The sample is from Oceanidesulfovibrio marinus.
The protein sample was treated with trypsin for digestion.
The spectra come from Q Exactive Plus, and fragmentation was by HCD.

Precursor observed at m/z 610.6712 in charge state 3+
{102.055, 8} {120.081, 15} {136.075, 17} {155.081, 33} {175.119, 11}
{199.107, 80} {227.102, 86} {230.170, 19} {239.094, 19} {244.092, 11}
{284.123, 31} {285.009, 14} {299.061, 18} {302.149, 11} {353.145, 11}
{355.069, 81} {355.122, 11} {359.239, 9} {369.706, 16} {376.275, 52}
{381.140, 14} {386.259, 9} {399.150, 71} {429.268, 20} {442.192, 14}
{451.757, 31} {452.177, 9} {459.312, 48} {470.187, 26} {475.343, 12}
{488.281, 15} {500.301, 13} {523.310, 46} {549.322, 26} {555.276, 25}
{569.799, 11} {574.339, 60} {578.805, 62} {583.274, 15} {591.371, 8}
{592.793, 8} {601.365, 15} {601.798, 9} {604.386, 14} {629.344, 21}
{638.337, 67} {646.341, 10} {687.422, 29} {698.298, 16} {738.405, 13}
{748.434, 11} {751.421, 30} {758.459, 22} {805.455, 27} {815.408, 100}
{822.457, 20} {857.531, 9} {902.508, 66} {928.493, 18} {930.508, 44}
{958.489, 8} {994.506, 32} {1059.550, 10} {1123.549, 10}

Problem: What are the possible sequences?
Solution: (tmt)-GVNEADLPGFIELAR, 0.99

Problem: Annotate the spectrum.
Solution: 102.055 -> imm(E); 120.081 -> imm(F); 175.119 -> y1; 230.170 -> intact tag; 302.149 -> PGF internal; 359.239 -> y3; 386.259 -> b2; 451.757 -> y8^2+; 488.281 -> y4; 500.301 -> b3; 601.365 -> y5; 629.344 -> b4; 748.434 -> y6; 805.455 -> y7; 815.408 -> b6; 902.508 -> y8; 928.493 -> b7

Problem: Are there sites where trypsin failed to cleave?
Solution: None present.